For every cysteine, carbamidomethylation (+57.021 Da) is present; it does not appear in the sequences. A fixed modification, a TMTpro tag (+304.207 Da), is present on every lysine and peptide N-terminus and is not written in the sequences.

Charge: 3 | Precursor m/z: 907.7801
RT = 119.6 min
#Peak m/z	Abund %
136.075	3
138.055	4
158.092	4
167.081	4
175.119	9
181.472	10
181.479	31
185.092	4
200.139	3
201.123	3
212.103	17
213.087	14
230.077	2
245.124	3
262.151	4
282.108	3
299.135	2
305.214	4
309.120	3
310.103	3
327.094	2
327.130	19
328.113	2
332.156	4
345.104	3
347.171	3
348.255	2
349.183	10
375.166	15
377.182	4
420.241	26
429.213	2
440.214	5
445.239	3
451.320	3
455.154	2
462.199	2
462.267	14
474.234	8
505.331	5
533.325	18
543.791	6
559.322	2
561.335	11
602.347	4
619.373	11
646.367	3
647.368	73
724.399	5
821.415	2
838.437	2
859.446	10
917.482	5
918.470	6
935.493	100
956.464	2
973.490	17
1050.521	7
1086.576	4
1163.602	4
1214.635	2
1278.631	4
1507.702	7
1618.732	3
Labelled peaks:
ion	m/z
y1 +R	175.119
y2 +S	262.151
y3 +S	349.183
y4 +L	462.267
y5 +V	561.335
y6 +Y	724.399
y7 +N	838.437
y8 +P	935.493
y9 +D	1050.521
y10 +L	1163.602
y11 +D	1278.631
y14 +GGD	1507.702
b1 +D	420.241
b2 +L	533.325
b3 +N	647.368
b5 +PD	859.446
b6 +N	973.490
b7 +L	1086.576
b8 +Q	1214.635
y1-NH3	158.092
y2-NH3	245.124
y3-NH3	332.156
y4-NH3	445.239
y7-NH3	821.415
y8-H2O	917.482
y8-NH3	918.470
y15-NH3	1618.732
b6-NH3	956.464
a2	505.331
a3	619.373
int(PD-CO)	185.092
int(LS)	201.123
int(NP)	212.103
int(PD)	213.087
int(DN)	230.077
int(NPD)	327.130
int(GGDD)	345.104
int(PNY)	375.166
int(NYV)	377.182
int(LNPD)	440.214
int(PNYV)	474.234
immonium Y	136.075
whole tag	305.214
Proposed peptides:
1) DLNPDNLQGGDDLDPNYVLSSR	0.99
Mods: only the fixed ones; Molecular formula: C109[13C]7H182N30[15N]2O43; Theoretical neutral mass: 2720.3214 Da; Residues the ladder does not order: P4-D5, G9-D11

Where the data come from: Species listed for the study: Homo sapiens and Mus musculus. Experimental condition: run type: fraction series; material: hippocampus; tmt channels: wild type and Crbn knockout mice (4 each); fraction: 14. The proteins were cleaved with trypsin. Tandem mass spectra were obtained on Orbitrap Eclipse by means of HCD fragmentation.